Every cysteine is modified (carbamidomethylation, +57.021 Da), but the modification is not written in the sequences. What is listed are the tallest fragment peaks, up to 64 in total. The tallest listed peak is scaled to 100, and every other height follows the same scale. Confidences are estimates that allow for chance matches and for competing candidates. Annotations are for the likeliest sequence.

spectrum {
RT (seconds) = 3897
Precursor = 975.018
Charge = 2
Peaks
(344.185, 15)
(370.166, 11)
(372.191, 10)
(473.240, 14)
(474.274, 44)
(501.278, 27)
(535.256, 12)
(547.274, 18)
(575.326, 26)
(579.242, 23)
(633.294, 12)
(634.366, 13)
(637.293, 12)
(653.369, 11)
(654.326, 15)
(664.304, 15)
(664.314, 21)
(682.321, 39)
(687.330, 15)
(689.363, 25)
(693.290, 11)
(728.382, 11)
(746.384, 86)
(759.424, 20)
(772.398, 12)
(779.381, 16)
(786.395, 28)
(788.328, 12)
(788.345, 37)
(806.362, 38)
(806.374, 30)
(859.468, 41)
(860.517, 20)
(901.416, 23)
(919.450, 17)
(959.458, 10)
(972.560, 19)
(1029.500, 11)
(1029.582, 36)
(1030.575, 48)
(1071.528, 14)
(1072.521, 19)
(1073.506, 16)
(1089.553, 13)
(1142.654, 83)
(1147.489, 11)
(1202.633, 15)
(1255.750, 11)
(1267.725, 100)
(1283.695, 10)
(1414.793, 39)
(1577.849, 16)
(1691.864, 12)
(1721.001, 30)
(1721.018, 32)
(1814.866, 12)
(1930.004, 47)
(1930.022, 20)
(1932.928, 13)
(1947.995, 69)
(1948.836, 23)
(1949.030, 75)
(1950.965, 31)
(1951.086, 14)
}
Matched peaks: y4 = 474.274; y5 +T = 575.326; y6 +N = 689.363; y7 +G = 746.384; y8 +I = 859.468; y9 +L = 972.560; y10 +G = 1029.582; y11 +L = 1142.654; y12 +I = 1255.750; b5 = 579.242; b6 +N = 693.290; b7 +I = 806.374; b8 +L = 919.450; b10 +GL = 1089.553; b11 +I = 1202.633; y7-H2O = 728.382; b7-H2O = 788.345; b9-NH3 = 959.458; b10-H2O = 1071.528; b10-NH3 = 1072.521
Top candidate: SNVYDNILGLIGNTPMVK as its M+1 isotope
Reliability: 0.90
Formula: C86H142N22O27S | Cleavages seen: 10 of 17

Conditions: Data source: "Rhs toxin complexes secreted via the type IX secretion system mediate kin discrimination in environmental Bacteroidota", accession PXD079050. The origin of the sample is Chryseobacterium nematophagum. For digestion, trypsin was used. The mass spectrometer was timsTOF HT.